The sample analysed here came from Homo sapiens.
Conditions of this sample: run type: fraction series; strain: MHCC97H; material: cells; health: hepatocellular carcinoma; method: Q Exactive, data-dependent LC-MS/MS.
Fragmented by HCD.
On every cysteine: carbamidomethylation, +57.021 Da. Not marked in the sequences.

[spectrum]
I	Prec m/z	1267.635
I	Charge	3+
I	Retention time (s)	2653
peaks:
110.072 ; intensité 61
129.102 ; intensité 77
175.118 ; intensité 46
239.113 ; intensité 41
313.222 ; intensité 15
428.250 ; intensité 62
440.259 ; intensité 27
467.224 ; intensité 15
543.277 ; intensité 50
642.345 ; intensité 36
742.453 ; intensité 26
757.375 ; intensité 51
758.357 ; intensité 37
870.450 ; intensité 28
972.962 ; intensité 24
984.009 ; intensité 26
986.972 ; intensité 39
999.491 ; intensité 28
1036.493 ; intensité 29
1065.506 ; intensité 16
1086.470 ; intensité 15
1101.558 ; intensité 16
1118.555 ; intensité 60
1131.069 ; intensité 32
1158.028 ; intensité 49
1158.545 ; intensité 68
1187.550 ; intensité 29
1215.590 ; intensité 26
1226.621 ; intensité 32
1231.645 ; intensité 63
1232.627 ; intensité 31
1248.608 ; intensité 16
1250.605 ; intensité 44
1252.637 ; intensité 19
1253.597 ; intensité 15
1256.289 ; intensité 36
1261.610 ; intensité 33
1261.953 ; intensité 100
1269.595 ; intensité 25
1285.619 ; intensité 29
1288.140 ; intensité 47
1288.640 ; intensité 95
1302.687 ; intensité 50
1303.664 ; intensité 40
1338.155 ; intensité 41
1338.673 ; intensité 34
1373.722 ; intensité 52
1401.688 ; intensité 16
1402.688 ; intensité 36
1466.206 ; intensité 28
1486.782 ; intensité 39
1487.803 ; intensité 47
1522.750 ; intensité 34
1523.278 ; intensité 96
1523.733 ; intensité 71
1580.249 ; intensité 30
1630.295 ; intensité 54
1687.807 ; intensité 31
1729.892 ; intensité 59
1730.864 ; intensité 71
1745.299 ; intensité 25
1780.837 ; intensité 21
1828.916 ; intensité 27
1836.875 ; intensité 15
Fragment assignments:
175.118,y1
742.453,y7
1118.555,y10
1231.645,y11
1302.687,y12
1373.722,y13
1486.782,y14
1729.892,y17
1828.916,y18
1131.069,y22(2+)
1252.637,y24(2+)
1288.140,y25(2+)
1401.688,y27(2+)
1466.206,y28(2+)
1522.750,y29(2+)
1580.249,y30(2+)
1836.875,y35(2+)
313.222,b3
428.250,b4
543.277,b5
642.345,b6
757.375,b7
870.450,b8
999.491,b9
1226.621,b11
986.972,b18(2+)
1036.493,b19(2+)
1158.028,b22(2+)
1285.619,b25(2+)
1523.733,b14-17
1261.610,parent-18(3+)
1261.953,parent-17(3+)
239.113,TH internal
110.072,Imm-H
1288.640,y25(2+) M+1
Sequences that fit:
1) KLADDVDLEQVANETHGHVGADLAALCSEAALQAIR (0.99)
Bond coverage: 20 of 35; Protein's organism: Homo sapiens; Observed mass: 3799.883 Da; Order not shown by the fragments: L2-A3, Q10-V11, N13-E14, T15-H18, G20-D22, C27-E29, A30-I35